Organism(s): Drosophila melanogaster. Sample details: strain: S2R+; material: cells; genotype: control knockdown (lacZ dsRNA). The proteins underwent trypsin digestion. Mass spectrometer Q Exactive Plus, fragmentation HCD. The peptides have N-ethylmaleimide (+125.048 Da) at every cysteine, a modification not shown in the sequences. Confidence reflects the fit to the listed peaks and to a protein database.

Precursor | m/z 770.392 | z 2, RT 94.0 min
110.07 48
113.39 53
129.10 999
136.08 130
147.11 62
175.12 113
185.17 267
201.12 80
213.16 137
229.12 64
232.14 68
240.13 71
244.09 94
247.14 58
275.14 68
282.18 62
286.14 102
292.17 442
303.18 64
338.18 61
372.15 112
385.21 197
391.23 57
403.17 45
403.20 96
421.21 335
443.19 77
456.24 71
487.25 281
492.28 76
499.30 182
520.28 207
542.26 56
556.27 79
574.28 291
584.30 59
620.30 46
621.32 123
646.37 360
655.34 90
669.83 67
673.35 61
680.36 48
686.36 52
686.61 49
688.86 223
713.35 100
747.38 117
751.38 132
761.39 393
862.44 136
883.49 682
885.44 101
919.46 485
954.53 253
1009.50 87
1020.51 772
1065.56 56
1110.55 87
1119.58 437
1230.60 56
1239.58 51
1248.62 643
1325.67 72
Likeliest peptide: YKEVTGTDFPVAGR [99%]
Mods: none | Elemental formula: C69H106N18O22 | Theoretical neutral mass: 1538.7729 Da | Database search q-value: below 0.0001 | Residues the ladder does not order: P10-V11
Peak identities:
136.08: imm Y
175.12: y1
201.12: int. VT
229.12: int. EV
232.14: y2
275.14: b2-NH3
292.17: b2
303.18: y3
403.20: b3-H2O
421.21: b3
492.28: a4
499.30: y5
520.28: b4
621.32: b5
646.37: y6
688.86: y13^2
761.39: y7
862.44: y8
919.46: y9
1020.51: y10
1119.58: y11
1230.60: y12-H2O
1248.62: y12